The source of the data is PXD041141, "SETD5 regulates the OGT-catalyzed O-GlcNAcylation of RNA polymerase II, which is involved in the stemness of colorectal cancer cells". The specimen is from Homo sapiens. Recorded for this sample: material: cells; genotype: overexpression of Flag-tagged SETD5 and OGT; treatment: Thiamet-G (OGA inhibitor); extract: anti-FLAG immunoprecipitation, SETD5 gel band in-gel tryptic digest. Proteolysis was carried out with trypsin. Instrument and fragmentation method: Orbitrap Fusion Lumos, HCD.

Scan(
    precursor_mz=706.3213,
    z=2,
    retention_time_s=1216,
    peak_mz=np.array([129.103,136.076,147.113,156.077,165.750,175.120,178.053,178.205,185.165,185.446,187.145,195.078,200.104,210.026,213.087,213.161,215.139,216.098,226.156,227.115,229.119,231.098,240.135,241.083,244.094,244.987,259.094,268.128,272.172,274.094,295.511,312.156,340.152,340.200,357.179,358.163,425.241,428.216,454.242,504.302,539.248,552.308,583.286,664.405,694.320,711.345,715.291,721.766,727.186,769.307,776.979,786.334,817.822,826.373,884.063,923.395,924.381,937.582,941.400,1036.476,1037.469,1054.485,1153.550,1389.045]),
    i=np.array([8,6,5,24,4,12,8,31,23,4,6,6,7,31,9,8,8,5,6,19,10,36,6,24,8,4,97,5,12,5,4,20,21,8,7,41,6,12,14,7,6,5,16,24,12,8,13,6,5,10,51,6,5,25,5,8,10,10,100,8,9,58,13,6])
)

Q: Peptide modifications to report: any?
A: No modification to report.

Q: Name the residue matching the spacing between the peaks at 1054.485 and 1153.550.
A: gap=99.065; residue=valine (V); residue mass=99.068

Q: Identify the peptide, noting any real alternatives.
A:
#1 EEVIDDQENLAH	0.99

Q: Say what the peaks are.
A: y1 = 156.08; internal VI-28 = 185.17; internal VI = 213.16; internal DQ-28 = 216.10; y2 = 227.12; internal EV = 229.12; a2 = 231.10; b2-18 = 241.08; internal DQ = 244.09; b2 = 259.09; b3-18 = 340.15; y3 = 340.20; internal ENL = 357.18; b3 = 358.16; internal ENLA = 428.22; y4 = 454.24; y5 = 583.29; y6-17 = 694.32; y6 = 711.35; y7 = 826.37; y8-18 = 923.40; y8-17 = 924.38; y8 = 941.40; y9-18 = 1036.48; y9 = 1054.49; y10 = 1153.55

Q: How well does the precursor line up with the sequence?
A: That is an error of +1.2 ppm, since the calculated m/z is 706.3204.